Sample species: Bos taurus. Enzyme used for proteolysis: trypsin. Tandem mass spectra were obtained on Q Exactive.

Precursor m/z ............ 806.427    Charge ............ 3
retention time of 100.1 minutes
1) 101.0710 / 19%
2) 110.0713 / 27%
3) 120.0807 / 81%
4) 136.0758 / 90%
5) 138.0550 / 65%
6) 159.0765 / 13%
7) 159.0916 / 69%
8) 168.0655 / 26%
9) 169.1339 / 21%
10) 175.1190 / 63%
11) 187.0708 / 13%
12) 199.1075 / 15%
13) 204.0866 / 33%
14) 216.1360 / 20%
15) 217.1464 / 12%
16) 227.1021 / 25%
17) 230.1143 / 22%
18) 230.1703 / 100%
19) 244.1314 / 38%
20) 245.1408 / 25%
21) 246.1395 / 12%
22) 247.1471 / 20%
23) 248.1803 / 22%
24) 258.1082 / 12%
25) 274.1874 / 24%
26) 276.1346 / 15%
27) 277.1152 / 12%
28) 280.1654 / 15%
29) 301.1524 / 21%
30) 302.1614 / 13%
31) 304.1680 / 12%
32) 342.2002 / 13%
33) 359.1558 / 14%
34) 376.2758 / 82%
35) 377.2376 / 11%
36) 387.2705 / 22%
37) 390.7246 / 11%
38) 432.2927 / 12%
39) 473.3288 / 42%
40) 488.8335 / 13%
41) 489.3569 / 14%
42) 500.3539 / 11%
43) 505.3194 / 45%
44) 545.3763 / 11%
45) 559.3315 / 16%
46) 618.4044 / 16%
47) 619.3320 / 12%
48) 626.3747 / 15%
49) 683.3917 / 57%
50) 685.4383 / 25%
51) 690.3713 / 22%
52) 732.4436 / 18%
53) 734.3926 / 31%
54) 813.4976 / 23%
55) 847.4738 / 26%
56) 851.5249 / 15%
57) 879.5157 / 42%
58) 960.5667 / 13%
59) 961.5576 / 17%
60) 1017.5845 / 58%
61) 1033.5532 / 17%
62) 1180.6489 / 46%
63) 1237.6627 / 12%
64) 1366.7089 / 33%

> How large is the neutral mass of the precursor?
With 1.00728 as the proton mass, (m/z − 1.00728) × 3 = 2416.259 Da.

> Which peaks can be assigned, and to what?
[(376.28, "y1 +K(tmt)"), (505.32, "y2 +E"), (618.40, "y3 +L"), (732.44, "y4 +N"), (847.47, "y5 +D"), (1033.55, "y6 +W"), (683.39, "b6"), (342.20, "b6 2+"), (390.72, "b7 2+ +P"), (879.52, "b8 +V"), (1237.66, "b11 +TQE"), (619.33, "b11 2+"), (120.08, "b2-NH3 2+"), (1366.71, "b12-H2O"), (359.16, "internal-TQE"), (101.07, "immonium Q"), (159.09, "immonium W"), (230.17, "whole tag")]

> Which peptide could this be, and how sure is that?
VREQLGPVTQEFWDNLEK(tmt)
Assignment confidence: near certain